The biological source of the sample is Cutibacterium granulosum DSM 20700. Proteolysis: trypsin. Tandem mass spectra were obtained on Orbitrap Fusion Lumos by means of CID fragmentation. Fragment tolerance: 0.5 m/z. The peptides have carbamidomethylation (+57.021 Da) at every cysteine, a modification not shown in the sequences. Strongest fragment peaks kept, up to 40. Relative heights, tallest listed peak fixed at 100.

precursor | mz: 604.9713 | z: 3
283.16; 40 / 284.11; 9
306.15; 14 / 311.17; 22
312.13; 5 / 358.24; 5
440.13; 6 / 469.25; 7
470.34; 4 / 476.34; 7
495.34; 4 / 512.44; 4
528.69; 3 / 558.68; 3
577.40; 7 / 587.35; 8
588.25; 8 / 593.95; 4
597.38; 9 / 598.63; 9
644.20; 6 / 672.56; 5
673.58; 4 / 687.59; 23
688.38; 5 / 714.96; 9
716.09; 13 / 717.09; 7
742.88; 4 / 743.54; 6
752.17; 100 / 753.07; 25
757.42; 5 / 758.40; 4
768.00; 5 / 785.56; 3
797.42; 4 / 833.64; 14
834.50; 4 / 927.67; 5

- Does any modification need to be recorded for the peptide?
  No, nothing to report.

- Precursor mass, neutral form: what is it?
  Subtract 1.00728 from the m/z and multiply the result by 3: 1811.892 Da.

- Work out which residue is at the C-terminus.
  Lysine, i.e. K.

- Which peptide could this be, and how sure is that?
  FYESAEIVELHHPNK (prob. 0.99)

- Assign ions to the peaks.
  358.24 = y3, 495.34 = y4, 687.59 = y12^2, 752.17 = y13^2, 833.64 = y14^2, 311.17 = b2, 440.13 = b3, 283.16 = a2

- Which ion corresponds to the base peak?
  m/z 752.17 is identified as y13^2, representing the last 13 residues (ESAEIVELHHPNK), charge 2+.

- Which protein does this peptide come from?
  4-hydroxy-tetrahydrodipicolinate reductase (dapB, U1EUW9), residues 121 to 135.

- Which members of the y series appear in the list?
  y3, y4, y12, y13 and y14.